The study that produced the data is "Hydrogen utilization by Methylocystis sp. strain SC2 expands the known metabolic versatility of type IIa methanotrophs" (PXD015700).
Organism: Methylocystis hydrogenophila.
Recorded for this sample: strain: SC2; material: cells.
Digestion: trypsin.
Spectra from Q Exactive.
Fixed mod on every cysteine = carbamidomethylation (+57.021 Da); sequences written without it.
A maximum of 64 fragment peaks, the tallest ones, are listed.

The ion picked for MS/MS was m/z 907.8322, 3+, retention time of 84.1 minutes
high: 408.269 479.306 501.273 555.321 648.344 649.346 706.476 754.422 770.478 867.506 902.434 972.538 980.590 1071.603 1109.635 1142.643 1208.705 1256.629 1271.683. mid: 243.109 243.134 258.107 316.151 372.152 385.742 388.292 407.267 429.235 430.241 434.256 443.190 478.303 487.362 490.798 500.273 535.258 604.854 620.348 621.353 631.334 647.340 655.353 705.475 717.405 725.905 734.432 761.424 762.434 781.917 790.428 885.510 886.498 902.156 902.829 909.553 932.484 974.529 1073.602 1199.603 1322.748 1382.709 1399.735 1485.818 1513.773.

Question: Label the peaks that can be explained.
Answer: y3 = 388.292 | y4 = 487.362 | y7 = 770.478 | y7++ = 385.742 | y8 = 885.510 | y9 = 972.538 | y10 = 1071.603 | y11 = 1142.643 | y12 = 1271.683 | y13 = 1399.735 | y14 = 1513.773 | b6 = 655.353 | b7 = 754.422 | b8 = 867.506 | b8++ = 434.256 | b9 = 980.590 | b9++ = 490.798 | b10 = 1109.635 | b10++ = 555.321 | b11 = 1208.705 | b11++ = 604.854 | b12 = 1322.748 | b13++ = 725.905 | b14++ = 790.428 | y13-NH3 = 1382.709 | b14-NH3++ = 781.917 | precursor-NH3+++ = 902.156 | int. NQ = 243.109 | int. LE = 243.134 | int. QE = 258.107 | int. NQE = 372.152 | int. NQEA = 443.190

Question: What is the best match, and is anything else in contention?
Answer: RLQAGEVLLEVNQEAVSDPADVLKK (0.99)

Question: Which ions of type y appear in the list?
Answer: y3, y4, y7, y8, y9, y10, y11, y12, y13 and y14.

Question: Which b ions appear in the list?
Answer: b6, b7, b8, b9, b10, b11, b12, b13 and b14.

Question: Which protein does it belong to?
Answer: Probable periplasmic serine endoprotease DegP-like (F7D13_16160, A0ABX6EM27, Methylocystis rosea), residues 441 to 465 (not unique: other genes encoding it, 1).

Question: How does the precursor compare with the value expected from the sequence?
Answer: Calculated m/z: 907.8309; error: +1.4 ppm.